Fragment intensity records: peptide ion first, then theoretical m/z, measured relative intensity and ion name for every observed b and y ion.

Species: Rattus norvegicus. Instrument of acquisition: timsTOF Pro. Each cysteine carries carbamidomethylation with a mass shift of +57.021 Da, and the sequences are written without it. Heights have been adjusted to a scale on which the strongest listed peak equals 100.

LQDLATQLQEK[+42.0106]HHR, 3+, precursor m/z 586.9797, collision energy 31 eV
[242.150,16] (b2)
[312.178,44] (y2)
[357.177,25] (b3)
[374.696,77] (y5^2)
[449.237,81] (y3)
[495.267,40] (y7^2)
[559.297,35] (y8^2)
[609.821,53] (y9^2)
[619.342,58] (y4)
[645.339,76] (y10^2)
[701.881,46] (y11^2)
[748.385,39] (y5)
[759.395,100] (y12^2)
[770.404,12] (b7)
[792.910,29] (b13^2)
[823.424,51] (y13^2)
[876.443,29] (y6)
[883.488,44] (b8)
[989.528,31] (y7)
[1117.586,40] (y8)
[1218.634,33] (y9)

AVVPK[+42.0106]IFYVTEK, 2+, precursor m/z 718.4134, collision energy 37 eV
[276.155,100] (y2)
[367.234,42] (b4)
[377.203,64] (y3)
[476.271,57] (y4)
[639.335,46] (y5)
[650.424,71] (b6)
[786.403,65] (y6)
[899.487,63] (y7)
[1069.593,55] (y8)
[1166.646,88] (y9)
[1265.714,30] (y10)

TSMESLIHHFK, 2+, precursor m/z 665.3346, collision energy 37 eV
[294.181,36] (y2)
[320.127,41] (b3)
[431.240,21] (y3)
[449.170,25] (b4)
[536.202,23] (b5)
[568.299,100] (y4)
[649.286,51] (b6)
[681.383,44] (y5)
[762.370,19] (b7)
[794.467,68] (y6)
[881.499,47] (y7)
[899.429,24] (b8)
[1010.542,63] (y8)
[1036.488,21] (b9)
[1141.582,19] (y9)
[1183.556,26] (b10)
[1228.614,16] (y10)

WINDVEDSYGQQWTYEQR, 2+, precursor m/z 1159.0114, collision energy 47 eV
[432.220,57] (y3)
[529.241,23] (b4)
[595.283,41] (y4)
[628.309,100] (b5)
[696.331,42] (y5)
[757.352,43] (b6)
[872.378,18] (b7)
[882.410,30] (y6)
[1010.469,10] (y7)
[1122.474,18] (b9)
[1138.528,50] (y8)
[1195.549,37] (y9)
[1358.612,19] (y10)
[1435.612,18] (b12)